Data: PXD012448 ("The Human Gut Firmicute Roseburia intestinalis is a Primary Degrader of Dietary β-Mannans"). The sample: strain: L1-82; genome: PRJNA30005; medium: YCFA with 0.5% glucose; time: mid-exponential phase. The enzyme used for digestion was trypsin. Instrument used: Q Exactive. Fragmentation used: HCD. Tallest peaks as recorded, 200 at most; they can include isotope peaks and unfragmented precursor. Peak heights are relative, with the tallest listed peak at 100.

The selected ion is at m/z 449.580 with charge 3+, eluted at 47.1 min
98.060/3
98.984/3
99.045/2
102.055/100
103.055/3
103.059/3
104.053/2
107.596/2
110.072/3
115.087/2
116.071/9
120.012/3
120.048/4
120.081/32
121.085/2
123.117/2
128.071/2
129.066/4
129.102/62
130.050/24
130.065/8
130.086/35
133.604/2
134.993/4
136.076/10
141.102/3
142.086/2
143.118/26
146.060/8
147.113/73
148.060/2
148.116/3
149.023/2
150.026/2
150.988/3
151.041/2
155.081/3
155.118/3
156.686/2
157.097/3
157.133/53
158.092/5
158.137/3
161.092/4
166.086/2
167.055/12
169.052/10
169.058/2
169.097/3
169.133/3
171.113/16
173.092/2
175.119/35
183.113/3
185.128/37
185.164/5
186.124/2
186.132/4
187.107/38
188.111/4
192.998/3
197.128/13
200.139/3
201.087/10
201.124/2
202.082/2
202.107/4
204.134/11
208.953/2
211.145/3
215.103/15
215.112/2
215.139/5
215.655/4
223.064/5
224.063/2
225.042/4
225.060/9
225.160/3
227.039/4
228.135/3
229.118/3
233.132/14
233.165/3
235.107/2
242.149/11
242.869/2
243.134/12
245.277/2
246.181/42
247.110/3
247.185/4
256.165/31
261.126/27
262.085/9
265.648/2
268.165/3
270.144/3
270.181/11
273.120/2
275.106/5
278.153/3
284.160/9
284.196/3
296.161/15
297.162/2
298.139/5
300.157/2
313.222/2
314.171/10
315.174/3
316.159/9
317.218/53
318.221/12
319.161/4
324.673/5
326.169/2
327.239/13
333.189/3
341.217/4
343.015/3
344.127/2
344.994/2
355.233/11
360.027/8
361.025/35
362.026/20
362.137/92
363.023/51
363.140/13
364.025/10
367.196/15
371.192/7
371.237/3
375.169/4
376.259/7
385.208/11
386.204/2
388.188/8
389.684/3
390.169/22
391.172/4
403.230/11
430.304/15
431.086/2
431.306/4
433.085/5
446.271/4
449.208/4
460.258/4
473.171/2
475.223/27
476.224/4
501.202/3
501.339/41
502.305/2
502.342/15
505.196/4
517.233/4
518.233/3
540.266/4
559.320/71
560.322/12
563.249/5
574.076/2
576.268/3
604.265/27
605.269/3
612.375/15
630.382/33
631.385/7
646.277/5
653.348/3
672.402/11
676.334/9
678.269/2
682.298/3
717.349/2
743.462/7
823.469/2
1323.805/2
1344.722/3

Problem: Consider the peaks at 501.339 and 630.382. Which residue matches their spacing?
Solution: The peaks are 129.043 apart, matching glutamate (E) with residue mass 129.043.

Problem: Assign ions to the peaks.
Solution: immonium E = 102.055, immonium E iso1 = 103.059, immonium M = 104.053, y1-H2O+ = 129.102, y1-NH3+ = 130.086, y1+ = 147.113, y1+ iso1 = 148.116, a2+ = 187.107, a2+ iso1 = 188.111, b2+ = 215.103, y4++ = 215.655, y2+ = 246.181, y2+ iso1 = 247.185, int AIA = 256.165, int IAV = 284.196, int IEA-H2O = 296.161, int IEA-H2O iso1 = 297.162, b3-CH4SO+ = 298.139, int IEA = 314.171, int IEA iso1 = 315.174, y3+ = 317.218, y3+ iso1 = 318.221, b3-H2O+ = 344.127, int AIAV = 355.233, b3+ = 362.137, b3+ iso1 = 363.140, int EAIA = 385.208, int M(+15.99)LE = 390.169, int M(+15.99)LE iso1 = 391.172, y4+ = 430.304, y4+ iso1 = 431.306, b4+ = 475.223, b4+ iso1 = 476.224, y5+ = 501.339, y5+ iso1 = 502.342, b5-CH4SO+ = 540.266, a5+ = 576.268, b5+ = 604.265, b5+ iso1 = 605.269, y6-H2O+ = 612.375, y6+ = 630.382, y6+ iso1 = 631.385, b6-CH4SO+ = 653.348, b6+ = 717.349, y7+ = 743.462

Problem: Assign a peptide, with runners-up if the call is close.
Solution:
1. DVM(+15.99)LEIEAIAVK (very strong, 99%)
Another precursor seems to contribute: STLM(+15.99)NIIGVLDR, charge 3, m/z 449.92; its peaks: y1+ = 175.119, y3+ = 403.230, b4+ = 449.208, y5+ = 559.320, b5+ = 563.249, y6+ = 672.402, b6+ = 676.334